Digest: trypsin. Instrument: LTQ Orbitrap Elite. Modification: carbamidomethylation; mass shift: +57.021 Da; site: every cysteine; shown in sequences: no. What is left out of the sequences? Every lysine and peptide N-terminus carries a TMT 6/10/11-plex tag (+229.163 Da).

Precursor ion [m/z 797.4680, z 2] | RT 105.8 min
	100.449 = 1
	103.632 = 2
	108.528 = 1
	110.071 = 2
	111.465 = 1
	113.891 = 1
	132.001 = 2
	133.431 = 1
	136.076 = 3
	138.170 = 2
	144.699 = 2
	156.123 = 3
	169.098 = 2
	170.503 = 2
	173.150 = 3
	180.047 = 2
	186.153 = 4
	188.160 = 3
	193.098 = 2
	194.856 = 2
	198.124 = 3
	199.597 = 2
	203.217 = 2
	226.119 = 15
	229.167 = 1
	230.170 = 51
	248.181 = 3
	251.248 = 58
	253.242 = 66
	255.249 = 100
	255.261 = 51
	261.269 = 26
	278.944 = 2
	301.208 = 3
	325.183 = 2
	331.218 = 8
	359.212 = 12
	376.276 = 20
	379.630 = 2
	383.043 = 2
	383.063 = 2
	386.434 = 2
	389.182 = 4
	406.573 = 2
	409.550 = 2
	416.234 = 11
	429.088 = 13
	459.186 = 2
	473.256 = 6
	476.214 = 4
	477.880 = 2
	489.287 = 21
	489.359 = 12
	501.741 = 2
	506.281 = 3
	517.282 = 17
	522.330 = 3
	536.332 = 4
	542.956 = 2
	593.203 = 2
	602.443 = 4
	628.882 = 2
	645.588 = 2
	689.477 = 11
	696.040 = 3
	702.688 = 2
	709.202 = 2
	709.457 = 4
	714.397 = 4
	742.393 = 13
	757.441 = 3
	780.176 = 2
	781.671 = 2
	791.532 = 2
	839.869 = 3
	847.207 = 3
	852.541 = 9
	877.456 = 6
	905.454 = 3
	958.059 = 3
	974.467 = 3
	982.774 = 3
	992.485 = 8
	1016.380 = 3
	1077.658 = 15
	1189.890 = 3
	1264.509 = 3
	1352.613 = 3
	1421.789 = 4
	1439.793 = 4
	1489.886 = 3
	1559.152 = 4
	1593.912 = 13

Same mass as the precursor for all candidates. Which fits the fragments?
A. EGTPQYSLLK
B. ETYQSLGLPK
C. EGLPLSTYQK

A - EGTPQYSLLK. Matched b and y ion counts: 12 for A, 2 for B and 3 for C.

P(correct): 0.99
Identified fragments:
376.276,y1
489.359,y2
602.443,y3
689.477,y4
852.541,y5
1077.658,y7
359.212,b1
416.234,b2
517.282,b3
742.393,b5
905.454,b6
992.485,b7
331.218,a1
489.287,a3
714.397,a5
877.456,a6
389.182,PQY internal
476.214,PQYS internal
136.076,immonium Y
230.170,intact tag